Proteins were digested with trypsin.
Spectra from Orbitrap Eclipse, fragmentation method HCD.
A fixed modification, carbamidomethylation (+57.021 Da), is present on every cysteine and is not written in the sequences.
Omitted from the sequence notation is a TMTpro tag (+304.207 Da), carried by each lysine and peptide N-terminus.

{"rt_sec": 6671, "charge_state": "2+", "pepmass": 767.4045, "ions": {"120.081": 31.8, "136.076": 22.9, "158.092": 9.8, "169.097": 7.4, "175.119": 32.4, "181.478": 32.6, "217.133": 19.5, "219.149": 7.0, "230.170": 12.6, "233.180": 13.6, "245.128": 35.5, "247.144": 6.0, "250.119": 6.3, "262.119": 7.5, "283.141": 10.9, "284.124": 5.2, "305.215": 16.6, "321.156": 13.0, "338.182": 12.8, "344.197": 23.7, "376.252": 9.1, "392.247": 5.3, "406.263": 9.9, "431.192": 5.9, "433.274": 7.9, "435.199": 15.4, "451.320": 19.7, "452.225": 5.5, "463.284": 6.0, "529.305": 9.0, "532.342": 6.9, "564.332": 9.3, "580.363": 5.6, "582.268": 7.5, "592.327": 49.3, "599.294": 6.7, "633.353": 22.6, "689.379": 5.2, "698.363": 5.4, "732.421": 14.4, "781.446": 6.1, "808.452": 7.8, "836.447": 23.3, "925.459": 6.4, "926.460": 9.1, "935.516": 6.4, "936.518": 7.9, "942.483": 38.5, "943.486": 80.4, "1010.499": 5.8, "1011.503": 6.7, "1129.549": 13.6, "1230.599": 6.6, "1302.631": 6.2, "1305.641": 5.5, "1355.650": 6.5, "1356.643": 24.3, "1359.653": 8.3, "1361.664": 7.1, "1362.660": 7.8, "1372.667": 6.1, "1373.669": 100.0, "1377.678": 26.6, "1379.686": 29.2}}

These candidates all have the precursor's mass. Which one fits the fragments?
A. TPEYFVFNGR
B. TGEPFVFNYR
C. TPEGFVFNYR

Which one? B, TGEPFVFNYR.

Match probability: 99%
Fragment assignments:
| m/z | ion |
|---|---|
| 592.327 | b(3) |
| 942.483 | y(7) |
| 175.119 | y(1) |
| 120.081 | immonium F |
| 344.197 | PFV internal |
| 836.447 | b(5) |
| 136.076 | immonium Y |
| 305.215 | whole tag |
| 435.199 | y(3)-NH3 |
| 321.156 | y(2)-NH3 |
| 338.182 | y(2) |
| 406.263 | b(1) |
| 158.092 | y(1)-NH3 |
| 564.332 | a(3) |
| 808.452 | a(5) |
| 582.268 | y(4)-NH3 |
| 599.294 | y(4) |
| 925.459 | y(7)-NH3 |
| 935.516 | b(6) |
| 463.284 | b(2) |
| 431.192 | GEPF internal |
| 452.225 | y(3) |
| 698.363 | y(5) |
| 284.124 | GEP internal |
| 689.379 | b(4) |